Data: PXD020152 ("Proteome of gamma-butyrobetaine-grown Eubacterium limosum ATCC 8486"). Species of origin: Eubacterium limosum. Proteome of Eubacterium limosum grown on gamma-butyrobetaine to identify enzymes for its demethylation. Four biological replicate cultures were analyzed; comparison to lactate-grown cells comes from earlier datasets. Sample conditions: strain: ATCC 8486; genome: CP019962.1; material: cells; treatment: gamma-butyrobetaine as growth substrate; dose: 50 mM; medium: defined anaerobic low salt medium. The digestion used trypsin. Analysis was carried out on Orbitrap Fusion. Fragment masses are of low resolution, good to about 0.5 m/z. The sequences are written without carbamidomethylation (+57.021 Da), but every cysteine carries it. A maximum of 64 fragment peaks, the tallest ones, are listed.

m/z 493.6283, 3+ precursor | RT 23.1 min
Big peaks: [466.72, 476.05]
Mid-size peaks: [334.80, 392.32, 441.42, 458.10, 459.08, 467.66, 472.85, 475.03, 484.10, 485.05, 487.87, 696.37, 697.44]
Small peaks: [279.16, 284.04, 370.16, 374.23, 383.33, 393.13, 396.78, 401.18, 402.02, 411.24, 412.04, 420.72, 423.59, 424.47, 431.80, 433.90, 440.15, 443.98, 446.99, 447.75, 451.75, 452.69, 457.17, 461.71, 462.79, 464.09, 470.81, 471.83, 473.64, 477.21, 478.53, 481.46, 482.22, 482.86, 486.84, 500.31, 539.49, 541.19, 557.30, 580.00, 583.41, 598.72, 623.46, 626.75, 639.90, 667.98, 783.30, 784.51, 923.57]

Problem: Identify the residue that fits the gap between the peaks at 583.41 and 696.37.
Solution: The observed gap, 112.96, agrees with the residue mass of leucine or isoleucine (L/I), 113.08.

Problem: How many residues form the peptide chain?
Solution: 14 residues.

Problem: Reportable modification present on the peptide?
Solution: No, none to report.

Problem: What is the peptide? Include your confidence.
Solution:
* LLREALPEGPAKGK (0.99)

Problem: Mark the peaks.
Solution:
- y7-H2O++, 334.80
- b3 or y8-H2O++, 383.33
- y8++, 392.32
- b8-H2O++, 452.69
- b8++, 461.71
- b9-H2O++, 481.46
- y10++, 484.10
- precursor-H2O+++, 487.87
- y5, 500.31
- y6, 557.30
- b5, 583.41
- b6, 696.37
- b6 13C, 697.44
- y8, 783.30

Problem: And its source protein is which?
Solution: Aldehyde ferredoxin oxidoreductase (B2M23_16025, A0AAC9W3R8), residues 552 to 565 (other genes whose proteins hold it: 1).

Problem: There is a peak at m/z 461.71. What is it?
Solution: m/z: 461.71 | Ion: b8++ | Description: the first 8 residues (LLREALPE), charge 2+

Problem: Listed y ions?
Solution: y5, y6, y8 and y10.

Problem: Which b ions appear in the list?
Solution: b5, b6 and b8.